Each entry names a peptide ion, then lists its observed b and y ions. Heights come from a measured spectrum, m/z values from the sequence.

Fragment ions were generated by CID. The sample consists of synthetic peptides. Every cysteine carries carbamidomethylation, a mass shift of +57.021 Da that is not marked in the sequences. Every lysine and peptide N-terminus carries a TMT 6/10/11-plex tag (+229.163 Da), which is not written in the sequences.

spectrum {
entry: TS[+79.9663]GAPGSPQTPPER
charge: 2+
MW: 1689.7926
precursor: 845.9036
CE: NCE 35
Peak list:
(304.162 | 3) [y2+]
(331.218 | 7) [b1+]
(401.214 | 7) [y3+]
(412.717 | 2) [y7++]
(456.233 | 6) [y8++]
(498.216 | 46) [b2+]
(533.270 | 3) [y10++]
(555.238 | 11) [b3+]
(568.788 | 4) [y11++]
(599.315 | 13) [y5+]
(626.275 | 65) [b4+]
(680.798 | 8) [y13++]
(723.328 | 14) [b5+]
(727.373 | 14) [y6+]
(780.349 | 16) [b6+]
(824.426 | 77) [y7+]
(867.381 | 4) [b7+]
(911.458 | 9) [y8+]
(964.434 | 2) [b8+]
(968.480 | 5) [y9+]
(1065.532 | 100) [y10+]
(1092.492 | 8) [b9+]
(1136.569 | 6) [y11+]
(1193.540 | 42) [b10+]
(1290.593 | 2) [b11+]
(1360.589 | 1) [y13+]
(1387.646 | 2) [b12+]
(1516.688 | 8) [b13+]
}

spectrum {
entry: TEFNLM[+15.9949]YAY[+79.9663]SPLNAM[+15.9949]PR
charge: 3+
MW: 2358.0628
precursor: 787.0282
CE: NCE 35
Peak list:
(272.172 | 14) [y2+]
(331.218 | 7) [b1+]
(359.189 | 11) [y6++]
(407.716 | 25) [y7++]
(419.207 | 19) [y3+]
(451.232 | 20) [y8++]
(460.260 | 14) [b2+]
(490.244 | 28) [y4+]
(572.746 | 46) [y9++]
(604.287 | 40) [y5+]
(607.329 | 8) [b3+]
(608.265 | 92) [y10++]
(689.797 | 45) [y11++]
(717.371 | 18) [y6+]
(721.372 | 36) [b4+]
(763.314 | 42) [y12++]
(814.424 | 93) [y7+]
(819.856 | 7) [y13++]
(834.456 | 36) [b5+]
(876.878 | 5) [y14++]
(901.456 | 66) [y8+]
(981.491 | 100) [b6+]
(1014.933 | 11) [y16++]
(1144.486 | 95) [y9+]
(1215.592 | 37) [b8+]
(1378.586 | 10) [y11+]
(1458.621 | 10) [b9+]
(1545.653 | 14) [b10+]
(1755.790 | 1) [b12+]
}

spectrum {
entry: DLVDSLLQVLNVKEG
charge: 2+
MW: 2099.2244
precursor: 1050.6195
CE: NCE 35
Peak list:
(345.197 | 9) [b1+]
(458.281 | 8) [b2+]
(557.350 | 6) [b3+]
(558.335 | 5) [y8++]
(562.340 | 11) [y3+]
(661.408 | 7) [y4+]
(671.419 | 3) [y10++]
(672.377 | 31) [b4+]
(714.935 | 1) [y11++]
(759.409 | 9) [b5+]
(772.448 | 1) [y12++]
(775.451 | 16) [y5+]
(821.982 | 8) [y13++]
(872.493 | 15) [b6+]
(878.525 | 17) [y14++]
(888.535 | 24) [y6+]
(985.577 | 28) [b7+]
(987.604 | 100) [y7+]
(1113.635 | 9) [b8+]
(1115.662 | 14) [y8+]
(1212.704 | 8) [b9+]
(1228.746 | 7) [y9+]
(1325.788 | 5) [b10+]
(1341.830 | 3) [y10+]
(1428.862 | 11) [y11+]
(1439.831 | 1) [b11+]
(1538.899 | 2) [b12+]
(1543.889 | 2) [y12+]
}